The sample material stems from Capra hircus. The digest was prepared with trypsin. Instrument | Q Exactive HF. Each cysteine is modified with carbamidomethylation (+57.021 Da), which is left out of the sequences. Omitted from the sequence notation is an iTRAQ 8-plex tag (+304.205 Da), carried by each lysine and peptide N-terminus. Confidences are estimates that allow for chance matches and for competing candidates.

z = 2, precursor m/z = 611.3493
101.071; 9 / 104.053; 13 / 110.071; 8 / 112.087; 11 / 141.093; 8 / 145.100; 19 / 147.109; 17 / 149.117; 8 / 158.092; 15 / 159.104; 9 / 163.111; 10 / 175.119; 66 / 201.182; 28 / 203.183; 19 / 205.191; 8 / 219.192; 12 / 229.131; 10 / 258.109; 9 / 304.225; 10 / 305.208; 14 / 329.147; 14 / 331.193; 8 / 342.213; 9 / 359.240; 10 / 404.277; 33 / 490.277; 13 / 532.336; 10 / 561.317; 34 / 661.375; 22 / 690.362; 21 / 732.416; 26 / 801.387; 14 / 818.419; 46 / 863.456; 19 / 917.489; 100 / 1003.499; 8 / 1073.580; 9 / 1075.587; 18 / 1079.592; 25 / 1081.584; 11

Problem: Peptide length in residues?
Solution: Peptide length = 8 residues.

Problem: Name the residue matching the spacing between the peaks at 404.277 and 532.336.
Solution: The interval measures 128.059 and matches glutamine (Q), residue mass 128.059.

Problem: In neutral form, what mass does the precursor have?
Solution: Neutral mass: 1220.684 Da; formula: (m/z − 1.00728) × 2.

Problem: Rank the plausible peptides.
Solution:
1) VQEAMLAR (confidence 99%)

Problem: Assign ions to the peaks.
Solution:
101.071	Q immonium
104.053	M immonium
112.087	R-NH3 immonium
158.092	y1-NH3
175.119	y1
229.131	y2-NH3
258.109	QE internal
329.147	QEA internal
342.213	y3-NH3
359.240	y3
404.277	b1
490.277	y4
532.336	b2
561.317	y5
661.375	b3
690.362	y6
732.416	b4
801.387	y7-NH3
818.419	y7
863.456	b5

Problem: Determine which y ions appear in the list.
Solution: y1, y3, y4, y5, y6 and y7.

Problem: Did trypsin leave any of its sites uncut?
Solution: There are none.